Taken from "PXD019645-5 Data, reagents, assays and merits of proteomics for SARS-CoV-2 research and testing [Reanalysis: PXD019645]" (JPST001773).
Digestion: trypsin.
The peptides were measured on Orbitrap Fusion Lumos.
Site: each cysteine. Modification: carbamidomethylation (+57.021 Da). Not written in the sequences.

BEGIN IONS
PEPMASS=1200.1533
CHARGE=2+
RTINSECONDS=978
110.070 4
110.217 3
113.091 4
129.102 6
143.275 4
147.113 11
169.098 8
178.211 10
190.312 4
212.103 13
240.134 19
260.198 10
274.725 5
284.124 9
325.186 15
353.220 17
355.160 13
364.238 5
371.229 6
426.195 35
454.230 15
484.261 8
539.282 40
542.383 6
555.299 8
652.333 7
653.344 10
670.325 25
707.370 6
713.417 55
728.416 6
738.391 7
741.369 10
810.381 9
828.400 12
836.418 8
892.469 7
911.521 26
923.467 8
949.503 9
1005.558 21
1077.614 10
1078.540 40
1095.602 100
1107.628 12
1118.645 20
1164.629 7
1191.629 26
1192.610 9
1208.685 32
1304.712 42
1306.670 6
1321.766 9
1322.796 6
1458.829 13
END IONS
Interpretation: ADPAALMASLHLLPSPTPNLEIK (99%)
Mods: none
Theoretical neutral mass: 2398.2930 Da
Precursor error: -0.4 ppm
Matched intensity: 82%
Backbone bonds with an ion: 18 of 22
Precursor neutral mass: 2398.292 Da
Matched peaks: 110.070 = imm H, 129.102 = y1-H2O, 147.113 = y1, 169.098 = PA internal, 212.103 = PN internal, 240.134 = PAA internal, 260.198 = y2, 284.124 = b3, 325.186 = PNL internal, 353.220 = PAAL internal, 355.160 = b4, 371.229 = y3-H2O, 426.195 = b5, 454.230 = PNLE internal, 484.261 = PAALM internal, 539.282 = b6, 555.299 = PAALMA internal, 652.333 = PTPNLE internal, 670.325 = b7, 713.417 = y6, 741.369 = b8, 810.381 = b9-H2O, 828.400 = b9, 892.469 = b18(2+), 911.521 = y8, 923.467 = b10-H2O, 949.503 = b19(2+), 1077.614 = y10-H2O, 1078.540 = b11, 1095.602 = y10, 1164.629 = y22(2+), 1191.629 = b12, 1208.685 = y11, 1304.712 = b13, 1321.766 = y12, 1458.829 = y13